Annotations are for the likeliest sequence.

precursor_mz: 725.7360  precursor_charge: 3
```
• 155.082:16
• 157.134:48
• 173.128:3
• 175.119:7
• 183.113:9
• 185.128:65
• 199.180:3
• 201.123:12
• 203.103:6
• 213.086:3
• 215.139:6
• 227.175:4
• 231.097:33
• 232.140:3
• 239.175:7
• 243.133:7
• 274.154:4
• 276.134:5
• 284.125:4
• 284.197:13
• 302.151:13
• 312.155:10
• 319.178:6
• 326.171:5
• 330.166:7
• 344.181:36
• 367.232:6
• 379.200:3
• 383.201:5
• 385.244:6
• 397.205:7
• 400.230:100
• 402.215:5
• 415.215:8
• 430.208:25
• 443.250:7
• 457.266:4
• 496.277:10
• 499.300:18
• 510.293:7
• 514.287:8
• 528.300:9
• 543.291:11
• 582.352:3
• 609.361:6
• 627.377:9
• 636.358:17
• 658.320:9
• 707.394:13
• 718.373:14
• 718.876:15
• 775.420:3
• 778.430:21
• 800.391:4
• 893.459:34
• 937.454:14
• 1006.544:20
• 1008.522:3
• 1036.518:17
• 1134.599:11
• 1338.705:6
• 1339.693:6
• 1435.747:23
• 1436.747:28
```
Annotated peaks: y1 = 175.119, y2 = 232.140, y4 = 400.230, y5 = 499.300, y6 = 636.358, y7 = 707.394, y8 = 778.430, y9 = 893.459, y10 = 1006.544, y11 = 1134.599, y14 = 1435.747, y14²⁺ = 718.373, b2 = 185.128, b3 = 284.197, b4 = 385.244, b5 = 514.287, b6 = 627.377, y4-NH3 = 383.201, b4-H2O = 367.232, b5-H2O = 496.277, b6-H2O = 609.361, a2 = 157.134, internal PG = 155.082, internal VT-CO = 173.128, internal VT-H2O = 183.113, internal LL-CO = 199.180, internal VT = 201.123, internal TE-CO = 203.103, internal TE-H2O = 213.086, internal EL-CO = 215.139, internal LL = 227.175, internal TE = 231.097, internal EL = 243.133, internal FQ = 276.134, internal PGF = 302.151, internal VTE-H2O = 312.155, internal TEL-H2O = 326.171, internal VTE = 330.166, internal TEL = 344.181, internal PGFQ = 430.208, internal LVTE = 443.250, internal TELL = 457.266, internal PGFQI = 543.291, internal PGFQID = 658.320, y14²⁺ 13C = 718.876, y14 13C = 1436.747
Putative IDs:
1. ALVTELLPGFQIDAAHVPAGR	99%
Modifications: none; Precursor mass error: +0.6 ppm; Cleavages seen: 16 of 20; Order taken from the database: A1-L2, P8-F10, P18-A19

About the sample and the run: The analysed material came from Microbacterium sp. Conditions of this sample: strain: HG3. Proteolytic enzyme: trypsin. Recorded on Q Exactive HF.